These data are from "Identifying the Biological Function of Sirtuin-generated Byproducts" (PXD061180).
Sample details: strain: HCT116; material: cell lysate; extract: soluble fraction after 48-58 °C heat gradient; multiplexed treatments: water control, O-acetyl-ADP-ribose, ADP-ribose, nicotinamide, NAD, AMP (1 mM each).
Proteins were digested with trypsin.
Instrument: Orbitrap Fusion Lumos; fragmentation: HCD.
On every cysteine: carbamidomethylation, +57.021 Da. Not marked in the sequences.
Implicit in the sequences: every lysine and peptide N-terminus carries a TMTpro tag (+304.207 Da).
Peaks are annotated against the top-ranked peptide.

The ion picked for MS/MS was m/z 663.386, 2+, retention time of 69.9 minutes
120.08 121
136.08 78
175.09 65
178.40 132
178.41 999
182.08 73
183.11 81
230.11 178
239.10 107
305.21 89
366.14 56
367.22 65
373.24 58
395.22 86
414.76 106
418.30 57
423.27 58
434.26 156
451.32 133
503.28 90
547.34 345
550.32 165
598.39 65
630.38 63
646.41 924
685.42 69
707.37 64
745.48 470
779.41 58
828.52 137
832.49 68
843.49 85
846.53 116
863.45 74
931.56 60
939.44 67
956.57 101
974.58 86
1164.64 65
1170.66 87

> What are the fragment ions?
182.08 y1, 239.10 y2, 434.26 b1, 547.34 b2, 646.41 b3, 745.48 b4, 846.53 b5, 974.58 b6, 828.52 b5-H2O, 956.57 b6-H2O, 230.11 int TQ, 136.08 Y immonium, 305.21 tag ion

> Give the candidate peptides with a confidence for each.
ELVVTQLGY
Est. probability: 99%
Other contenders: none close

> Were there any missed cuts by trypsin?
The peptide contains none.